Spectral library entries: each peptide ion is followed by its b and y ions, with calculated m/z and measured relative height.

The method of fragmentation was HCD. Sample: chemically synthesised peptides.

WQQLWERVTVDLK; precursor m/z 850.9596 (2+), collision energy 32
147.113 / 41 (y1+)
260.197 / 100 (y2+)
315.145 / 44 (b2+)
375.224 / 27 (y3+)
443.204 / 21 (b3+)
474.292 / 8 (y4+)
556.288 / 10 (b4+)
575.340 / 8 (y5+)
614.317 / 3 (b9++)
674.408 / 2 (y6+)
693.891 / 15 (y11++)
721.365 / 22 (b11++)
757.920 / 13 (y12++)
830.509 / 10 (y7+)
959.552 / 13 (y8+)
1027.511 / 8 (b7+)
1126.579 / 7 (b8+)
1145.631 / 30 (y9+)
1227.627 / 11 (b9+)
1258.715 / 25 (y10+)
1326.695 / 13 (b10+)
1386.774 / 27 (y11+)
1441.722 / 78 (b11+)
1554.806 / 10 (b12+)

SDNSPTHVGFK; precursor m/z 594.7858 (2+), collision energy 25
147.113 / 11 (y1+)
203.066 / 17 (b2+)
294.181 / 5 (y2+)
317.109 / 14 (b3+)
351.203 / 27 (y3+)
393.219 / 13 (y7++)
404.141 / 31 (b4+)
436.735 / 10 (y8++)
450.271 / 14 (y4+)
493.756 / 65 (y9++)
551.270 / 13 (y10++)
587.330 / 10 (y5+)
602.242 / 2 (b6+)
688.378 / 7 (y6+)
739.301 / 7 (b7+)
785.430 / 100 (y7+)
838.369 / 16 (b8+)
872.462 / 28 (y8+)
895.390 / 5 (b9+)
986.505 / 14 (y9+)
1042.459 / 10 (b10+)

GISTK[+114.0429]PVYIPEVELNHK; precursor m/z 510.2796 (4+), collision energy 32
147.113 / 6 (y1+)
171.113 / 21 (b2+)
258.145 / 6 (b3+)
284.172 / 6 (y2+)
322.507 / 4 (y8+++)
370.208 / 4 (y6++)
398.215 / 8 (y3+)
479.929 / 5 (y12+++)
483.256 / 100 (y8++)
511.299 / 10 (y4+)
539.798 / 6 (y9++)
601.330 / 9 (b5+)
623.335 / 5 (y15+++)
640.341 / 18 (y5+)
698.383 / 2 (b6+)
719.390 / 6 (y12++)
739.410 / 30 (y6+)
797.452 / 5 (b7+)
868.452 / 15 (y7+)
960.515 / 7 (b8+)
965.505 / 94 (y8+)
1078.589 / 5 (y9+)
1241.652 / 6 (y10+)

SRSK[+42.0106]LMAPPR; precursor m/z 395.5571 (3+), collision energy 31
175.119 / 42 (y1+)
185.116 / 14 (y3++)
244.140 / 2 (b2+)
251.143 / 12 (b4++)
272.172 / 22 (y2+)
307.685 / 8 (b5++)
331.172 / 4 (b3+)
369.224 / 95 (y3+)
440.262 / 91 (y4+)
471.266 / 2 (y8++)
501.278 / 100 (b4+)
571.302 / 61 (y5+)
614.362 / 87 (b5+)
684.386 / 5 (y6+)
745.403 / 26 (b6+)
816.440 / 3 (b7+)